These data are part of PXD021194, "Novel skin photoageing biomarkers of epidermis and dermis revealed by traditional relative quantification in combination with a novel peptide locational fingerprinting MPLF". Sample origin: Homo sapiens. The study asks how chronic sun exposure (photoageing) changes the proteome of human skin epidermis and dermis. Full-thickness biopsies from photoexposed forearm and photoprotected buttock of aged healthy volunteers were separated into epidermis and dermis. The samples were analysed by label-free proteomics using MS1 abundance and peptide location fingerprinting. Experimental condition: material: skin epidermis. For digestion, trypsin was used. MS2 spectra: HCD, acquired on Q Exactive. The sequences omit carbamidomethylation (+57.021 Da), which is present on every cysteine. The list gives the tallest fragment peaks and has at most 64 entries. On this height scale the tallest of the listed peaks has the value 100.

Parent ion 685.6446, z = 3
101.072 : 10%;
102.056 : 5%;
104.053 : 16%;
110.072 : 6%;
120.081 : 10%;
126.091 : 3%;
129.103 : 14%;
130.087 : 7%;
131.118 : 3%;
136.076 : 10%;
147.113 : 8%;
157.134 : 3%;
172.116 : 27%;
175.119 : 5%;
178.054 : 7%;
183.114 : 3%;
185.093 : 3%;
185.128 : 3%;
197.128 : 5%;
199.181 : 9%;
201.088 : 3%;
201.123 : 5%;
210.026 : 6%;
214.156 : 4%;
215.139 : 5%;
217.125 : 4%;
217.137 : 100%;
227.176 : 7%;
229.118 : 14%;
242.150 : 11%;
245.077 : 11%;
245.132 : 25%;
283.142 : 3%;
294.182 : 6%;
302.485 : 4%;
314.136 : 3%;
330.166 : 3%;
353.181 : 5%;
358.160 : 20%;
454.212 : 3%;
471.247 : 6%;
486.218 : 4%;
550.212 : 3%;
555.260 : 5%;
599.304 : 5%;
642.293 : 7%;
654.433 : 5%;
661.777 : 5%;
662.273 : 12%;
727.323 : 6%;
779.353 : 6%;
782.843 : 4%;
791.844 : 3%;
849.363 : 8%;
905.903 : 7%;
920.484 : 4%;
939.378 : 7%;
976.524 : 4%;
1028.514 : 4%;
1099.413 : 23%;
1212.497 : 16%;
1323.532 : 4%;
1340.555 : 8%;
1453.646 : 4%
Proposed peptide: MILDELQICCHSTCFK
ID confidence: very high, 99%
Lower-ranked matches: none
Mods: only the fixed ones; Mass error: +1.3 ppm; Intensity explained: 77%; Bonds covered: 14 of 15; Observed mass: 2053.912 Da; Order taken from the database: M1-I2
Fragment annotation:
  101.072 imm(Q)
  102.056 imm(E)
  104.053 imm(M)
  110.072 imm(H)
  120.081 imm(F)
  129.103 y(1)-H2O
  130.087 y(1)-NH3
  147.113 y(1)
  199.181 internal IL-CO
  201.123 internal LD-CO
  214.156 internal LQ-CO
  217.137 a(2)
  227.176 internal IL
  229.118 internal LD
  242.150 internal LQ
  245.077 internal DE
  245.132 b(2)
  294.182 y(2)
  358.160 internal LDE
  454.212 y(3)
  471.247 internal ILDE
  486.218 internal DELQ
  550.212 y(8)²⁺
  555.260 y(4)
  642.293 y(5)
  661.777 y(10)-H2O²⁺
  662.273 y(10)-NH3²⁺
  727.323 y(11)²⁺
  779.353 y(6)
  782.843 y(12)-H2O²⁺
  791.844 y(12)²⁺
  849.363 y(13)²⁺
  905.903 y(14)²⁺
  939.378 y(7)
  1099.413 y(8)
  1212.497 y(9)
  1323.532 y(10)-NH3
  1340.555 y(10)
  1453.646 y(11)